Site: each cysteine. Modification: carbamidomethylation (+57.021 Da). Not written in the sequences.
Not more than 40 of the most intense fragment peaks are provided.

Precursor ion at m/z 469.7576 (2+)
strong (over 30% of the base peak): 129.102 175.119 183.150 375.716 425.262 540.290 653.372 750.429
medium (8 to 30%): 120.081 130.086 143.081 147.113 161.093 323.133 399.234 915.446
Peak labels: y1 +R at 175.119; y3 +HI at 425.262; y4 +D at 540.290; y5 +L at 653.372; y6 +P at 750.429; y6 2+ at 375.716; a2 at 161.093
Sequence: STPLDHIR
Chance of being right: 99%
Modified residues: none
Formula: C40H67N13O13
Monoisotopic mass: 937.4981 Da
Bonds covered: 5 of 7
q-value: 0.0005
Organism: Brucella abortus
Measured neutral mass: 937.501 Da

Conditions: The sample comes from Brucella abortus. The sample: strain: 104-M; material: cells. Protease used: trypsin. For these measurements the instrument was Q Exactive.